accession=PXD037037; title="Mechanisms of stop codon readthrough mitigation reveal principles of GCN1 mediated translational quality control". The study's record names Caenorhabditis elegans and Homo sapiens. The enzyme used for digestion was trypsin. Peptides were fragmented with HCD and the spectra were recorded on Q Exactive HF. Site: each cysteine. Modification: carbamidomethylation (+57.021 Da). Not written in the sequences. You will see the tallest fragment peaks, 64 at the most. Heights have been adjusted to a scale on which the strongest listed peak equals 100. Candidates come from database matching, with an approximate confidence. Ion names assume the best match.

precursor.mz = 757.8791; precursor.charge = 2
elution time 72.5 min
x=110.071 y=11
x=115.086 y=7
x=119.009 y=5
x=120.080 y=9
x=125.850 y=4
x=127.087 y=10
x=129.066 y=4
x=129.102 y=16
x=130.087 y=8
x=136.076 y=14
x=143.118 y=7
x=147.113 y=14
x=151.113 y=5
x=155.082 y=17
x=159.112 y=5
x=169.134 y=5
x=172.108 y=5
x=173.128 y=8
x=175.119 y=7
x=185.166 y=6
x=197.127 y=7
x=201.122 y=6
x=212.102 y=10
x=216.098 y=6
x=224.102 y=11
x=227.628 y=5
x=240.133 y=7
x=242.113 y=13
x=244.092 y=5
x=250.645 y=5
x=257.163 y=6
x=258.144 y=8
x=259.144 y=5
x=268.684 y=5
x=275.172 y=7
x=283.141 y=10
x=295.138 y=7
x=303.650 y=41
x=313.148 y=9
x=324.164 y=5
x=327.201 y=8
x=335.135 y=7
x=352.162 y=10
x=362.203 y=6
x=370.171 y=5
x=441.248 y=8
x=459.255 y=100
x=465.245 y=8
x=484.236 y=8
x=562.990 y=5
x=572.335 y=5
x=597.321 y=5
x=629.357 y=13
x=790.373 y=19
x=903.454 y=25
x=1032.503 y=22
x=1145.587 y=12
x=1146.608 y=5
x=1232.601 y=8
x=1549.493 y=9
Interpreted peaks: none made
ID: no confident match